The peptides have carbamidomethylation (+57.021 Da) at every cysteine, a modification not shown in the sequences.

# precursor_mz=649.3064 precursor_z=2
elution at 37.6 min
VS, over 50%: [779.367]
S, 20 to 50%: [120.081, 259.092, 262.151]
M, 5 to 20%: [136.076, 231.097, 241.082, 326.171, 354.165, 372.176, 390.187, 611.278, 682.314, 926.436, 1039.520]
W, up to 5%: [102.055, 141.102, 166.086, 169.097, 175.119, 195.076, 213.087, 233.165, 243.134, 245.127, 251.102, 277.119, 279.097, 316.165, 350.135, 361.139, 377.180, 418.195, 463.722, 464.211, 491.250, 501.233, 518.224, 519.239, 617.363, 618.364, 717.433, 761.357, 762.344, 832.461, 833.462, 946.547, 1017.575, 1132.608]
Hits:
  EELFPAFSDSR - firm
Calculated mass: 1296.5986 Da
Source protein: Alpha-soluble NSF attachment protein (NAPA, P54920)
Position in protein: 229-239
Taxon: Homo sapiens
Neutral mass: 1296.598 Da
Peak identities:
| m/z | ion |
|---|---|
| 102.055 | a1 |
| 120.081 | imm F |
| 141.102 | int. PA-CO |
| 169.097 | int. PA |
| 175.119 | y1 |
| 231.097 | a2 |
| 241.082 | b2-H2O |
| 243.134 | int. EL |
| 245.127 | y2-NH3 |
| 259.092 | b2 |
| 262.151 | y2 |
| 316.165 | int. FPA |
| 350.135 | int. FSD |
| 354.165 | b3-H2O |
| 372.176 | b3 |
| 377.180 | y3 |
| 390.187 | y7 2+ |
| 463.722 | y8 2+ |
| 464.211 | y4 |
| 491.250 | a4 |
| 501.233 | b4-H2O |
| 518.224 | int. PAFSD |
| 519.239 | b4 |
| 611.278 | y5 |
| 682.314 | y6 |
| 761.357 | y7-H2O |
| 762.344 | y7-NH3 |
| 779.367 | y7 |
| 926.436 | y8 |
| 1039.520 | y9 |

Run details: Sample origin: Homo sapiens. Conditions of this sample: run type: fraction series; strain: Hep3B; material: cells; health: hepatocellular carcinoma; method: Q Exactive, data-dependent LC-MS/MS; fraction: fraction 1. Fragmentation by HCD.